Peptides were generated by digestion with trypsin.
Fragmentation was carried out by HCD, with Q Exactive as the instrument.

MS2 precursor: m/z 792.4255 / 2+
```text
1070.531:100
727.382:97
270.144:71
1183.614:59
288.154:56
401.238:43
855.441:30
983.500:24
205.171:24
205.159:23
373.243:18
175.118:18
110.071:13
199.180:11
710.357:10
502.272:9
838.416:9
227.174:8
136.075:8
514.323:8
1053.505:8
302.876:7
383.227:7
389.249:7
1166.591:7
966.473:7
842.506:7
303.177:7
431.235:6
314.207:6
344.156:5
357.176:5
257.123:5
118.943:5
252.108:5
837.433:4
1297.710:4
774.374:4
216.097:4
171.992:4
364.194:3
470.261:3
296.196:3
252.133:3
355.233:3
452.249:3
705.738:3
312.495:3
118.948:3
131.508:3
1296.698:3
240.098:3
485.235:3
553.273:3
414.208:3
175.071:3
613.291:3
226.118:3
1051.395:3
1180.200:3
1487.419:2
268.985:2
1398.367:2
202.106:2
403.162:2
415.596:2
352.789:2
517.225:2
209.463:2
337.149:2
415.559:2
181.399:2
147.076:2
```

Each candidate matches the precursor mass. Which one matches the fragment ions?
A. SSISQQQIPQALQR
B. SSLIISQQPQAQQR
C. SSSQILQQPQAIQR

B, i.e. SSLIISQQPQAQQR. b and y ion matches: 5 for A, 14 for B and 3 for C.

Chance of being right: 99%
Fragment assignments: 175.118 y1, 303.177 y2, 431.235 y3, 502.272 y4, 727.382 y6, 855.441 y7, 983.500 y8, 1070.531 y9, 1183.614 y10, 1296.698 y11, 175.071 b2, 288.154 b3, 401.238 b4, 514.323 b5, 414.208 y3-NH3, 710.357 y6-NH3, 838.416 y7-NH3, 966.473 y8-NH3, 1053.505 y9-NH3, 1166.591 y10-NH3, 270.144 b3-H2O, 383.227 b4-H2O, 147.076 a2, 373.243 a4, 199.180 internal-LI-CO, 216.097 internal-SQ, 226.118 internal-QP, 227.174 internal-LI, 257.123 internal-QQ, 296.196 internal-SLI-H2O, 314.207 internal-SLI, 344.156 internal-SQQ, 553.273 internal-PQAQQ, 1297.710 y11 iso1